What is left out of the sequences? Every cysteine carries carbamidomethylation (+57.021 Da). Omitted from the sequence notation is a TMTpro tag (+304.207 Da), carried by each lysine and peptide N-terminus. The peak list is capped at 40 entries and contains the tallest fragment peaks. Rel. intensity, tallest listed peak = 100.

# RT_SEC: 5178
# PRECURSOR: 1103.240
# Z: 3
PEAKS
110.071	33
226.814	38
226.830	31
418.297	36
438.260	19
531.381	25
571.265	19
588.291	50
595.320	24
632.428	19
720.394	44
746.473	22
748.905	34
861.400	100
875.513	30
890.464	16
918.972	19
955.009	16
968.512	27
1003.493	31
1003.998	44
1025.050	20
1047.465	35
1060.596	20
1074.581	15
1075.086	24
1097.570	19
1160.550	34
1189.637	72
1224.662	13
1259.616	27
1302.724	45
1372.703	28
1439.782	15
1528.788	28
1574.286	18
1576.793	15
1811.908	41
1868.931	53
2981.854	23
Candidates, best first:
#1 LLTNEGQEIHGPGEGVLVIADSWPGQMR (prob. 99%)
Chemical formula: C139[13C]7H232N38[15N]2O45S; Theoretical neutral mass: 3306.6992 Da; Order not shown by the fragments: G6-Q7, P12-E14, A20-D21, S22-W23, P24-R28
Fragment matches: y7 at 861.400; b8 at 1189.637; y18 at 1868.931; y5 at 588.291; b9 at 1302.724; b10++ at 720.394; y19++ M+1 at 1003.998; y17 at 1811.908; b1 at 418.297; y9 at 1047.465; y10 at 1160.550; b11++ at 748.905; Imm-H at 110.071; y19++ at 1003.493; b5 at 875.513; y12 at 1372.703; y14 at 1528.788; y11 at 1259.616; b16++ at 968.512; b2 at 531.381; b18++ M+1 at 1075.086; b4 at 746.473; b7 at 1060.596; b17++ at 1025.050; parent-NH3+++ at 1097.570; y5-NH3 at 571.265; b3 at 632.428; b15++ at 918.972; b14++ at 890.464; b10 at 1439.782; b18++ at 1074.581

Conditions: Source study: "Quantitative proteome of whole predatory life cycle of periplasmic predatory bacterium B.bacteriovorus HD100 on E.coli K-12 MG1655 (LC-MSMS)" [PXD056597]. Sample: Bdellovibrio bacteriovorus HD100. Digested with trypsin. The instrument in this experiment was Orbitrap Fusion Lumos.